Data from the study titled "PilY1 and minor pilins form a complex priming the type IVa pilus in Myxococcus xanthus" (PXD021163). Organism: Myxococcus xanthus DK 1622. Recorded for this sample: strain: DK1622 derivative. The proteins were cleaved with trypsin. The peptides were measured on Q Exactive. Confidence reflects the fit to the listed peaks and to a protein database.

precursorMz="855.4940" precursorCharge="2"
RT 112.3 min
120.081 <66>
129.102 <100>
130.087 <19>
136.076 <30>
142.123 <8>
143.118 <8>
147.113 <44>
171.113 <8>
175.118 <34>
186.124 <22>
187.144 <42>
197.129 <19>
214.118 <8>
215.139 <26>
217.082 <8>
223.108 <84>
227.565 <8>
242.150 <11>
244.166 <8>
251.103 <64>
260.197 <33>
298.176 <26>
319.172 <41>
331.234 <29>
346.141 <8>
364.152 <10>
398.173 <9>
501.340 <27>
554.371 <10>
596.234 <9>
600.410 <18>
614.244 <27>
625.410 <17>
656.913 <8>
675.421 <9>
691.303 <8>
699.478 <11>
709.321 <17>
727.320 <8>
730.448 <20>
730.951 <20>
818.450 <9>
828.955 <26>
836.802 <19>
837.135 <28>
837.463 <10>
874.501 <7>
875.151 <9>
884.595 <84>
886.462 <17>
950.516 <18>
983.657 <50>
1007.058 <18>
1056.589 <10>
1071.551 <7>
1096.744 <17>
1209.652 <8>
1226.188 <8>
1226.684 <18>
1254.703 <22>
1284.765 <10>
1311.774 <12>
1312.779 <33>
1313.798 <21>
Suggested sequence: SYFDTLVGKVVGIALK
Estimated probability: 99%
PTMs: none
Calculated mass: 1708.9764 Da
Bond coverage: 11 of 15
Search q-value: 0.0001
Species: Myxococcus xanthus
Order not fixed by the main ion series: S1-Y2, D4-T5, G8-K9, G12-I13
Peak identities:
* 120.081 = immonium F
* 129.102 = y1-H2O
* 130.087 = y1-NH3
* 136.076 = immonium Y
* 143.118 = int GI-CO
* 147.113 = y1
* 171.113 = int GI
* 186.124 = int GK
* 187.144 = int TL-CO
* 197.129 = int TL-H2O
* 215.139 = int TL
* 217.082 = int DT
* 223.108 = a2
* 242.150 = int GIA
* 251.103 = b2
* 260.197 = y2
* 331.234 = y3
* 346.141 = int FDT-H2O
* 364.152 = int FDT
* 398.173 = b3
* 501.340 = y5
* 596.234 = b5-H2O
* 600.410 = y6
* 614.244 = b5
* 656.913 = y13 2+
* 699.478 = y7
* 709.321 = b6-H2O
* 730.448 = y14 2+
* 730.951 = y14 2+ M+1
* 884.595 = y9
* 983.657 = y10
* 1096.744 = y11
* 1209.652 = b11